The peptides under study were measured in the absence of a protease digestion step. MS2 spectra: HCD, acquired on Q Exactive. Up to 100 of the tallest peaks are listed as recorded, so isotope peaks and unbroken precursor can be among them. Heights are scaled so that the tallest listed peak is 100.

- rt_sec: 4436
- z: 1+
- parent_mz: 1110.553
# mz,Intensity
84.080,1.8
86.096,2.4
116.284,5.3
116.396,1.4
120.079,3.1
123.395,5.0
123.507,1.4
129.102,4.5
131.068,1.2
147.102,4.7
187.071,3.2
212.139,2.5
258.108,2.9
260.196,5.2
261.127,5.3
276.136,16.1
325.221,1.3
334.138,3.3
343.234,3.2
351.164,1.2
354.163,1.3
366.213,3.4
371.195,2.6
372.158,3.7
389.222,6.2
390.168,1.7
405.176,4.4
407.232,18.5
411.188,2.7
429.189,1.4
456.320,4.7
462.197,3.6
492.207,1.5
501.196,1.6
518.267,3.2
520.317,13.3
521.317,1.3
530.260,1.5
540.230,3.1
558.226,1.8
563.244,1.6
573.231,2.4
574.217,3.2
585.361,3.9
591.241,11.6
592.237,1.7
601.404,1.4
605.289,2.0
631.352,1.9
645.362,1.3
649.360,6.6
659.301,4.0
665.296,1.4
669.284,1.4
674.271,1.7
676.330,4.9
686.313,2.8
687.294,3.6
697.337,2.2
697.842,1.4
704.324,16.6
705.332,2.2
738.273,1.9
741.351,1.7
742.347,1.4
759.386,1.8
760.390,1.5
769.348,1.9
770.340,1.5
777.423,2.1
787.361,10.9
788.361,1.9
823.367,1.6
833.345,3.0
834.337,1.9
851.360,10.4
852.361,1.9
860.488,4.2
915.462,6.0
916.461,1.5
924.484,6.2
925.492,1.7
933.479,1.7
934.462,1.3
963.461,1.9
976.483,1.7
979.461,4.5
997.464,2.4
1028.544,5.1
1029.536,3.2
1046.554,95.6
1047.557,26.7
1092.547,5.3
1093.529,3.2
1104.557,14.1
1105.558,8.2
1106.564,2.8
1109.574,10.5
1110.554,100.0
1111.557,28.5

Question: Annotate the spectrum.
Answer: 84.080 = immonium K-17 | 86.096 = immonium L/I | 120.079 = immonium F | 187.071 = b2 | 260.196 = y2 | 334.138 = b3 | 343.234 = y3-64 | 371.195 = internal QEL | 372.158 = internal ELM(ox)-18 | 389.222 = y3-18 | 390.168 = internal ELM(ox) | 405.176 = internal EFQ | 407.232 = y3 | 456.320 = y4-64 | 462.197 = b4 | 518.267 = internal ELM(ox)K | 520.317 = y4 | 521.317 = y4 M+1 | 563.244 = a5 | 573.231 = b5-18 | 574.217 = b5-17 | 585.361 = y5-64 | 591.241 = b5 | 631.352 = y5-18 | 649.360 = y5 | 676.330 = a6 | 686.313 = b6-18 | 687.294 = b6-17 | 704.324 = b6 | 705.332 = b6 M+1 | 777.423 = y6 | 787.361 = b7-64 | 788.361 = b7-64 M+1 | 823.367 = a7 | 833.345 = b7-18 | 834.337 = b7-17 | 851.360 = b7 | 852.361 = b7 M+1 | 860.488 = y7-64 | 915.462 = b8-64 | 916.461 = b8-64 M+1 | 924.484 = y7 | 925.492 = y7 M+1 | 979.461 = b8 | 1046.554 = prec-64 | 1047.557 = prec-64 M+1 | 1092.547 = prec-18 | 1093.529 = prec-17 | 1110.554 = prec | 1111.557 = prec M+1

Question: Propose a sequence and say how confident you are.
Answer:
  GEFQELM(ox)KL, secure, 99%

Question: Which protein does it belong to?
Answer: Mediator of RNA polymerase II transcription subunit 4 (MED4, Q9NPJ6), residues 74 to 82.

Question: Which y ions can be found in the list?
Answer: y2, y3, y4, y5, y6 and y7.

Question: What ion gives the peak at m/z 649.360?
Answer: The ion observed at m/z 649.360 is y5. It represents the last 5 residues (ELMKL), charge 1+.

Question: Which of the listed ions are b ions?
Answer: b2, b3, b4, b5, b6, b7 and b8.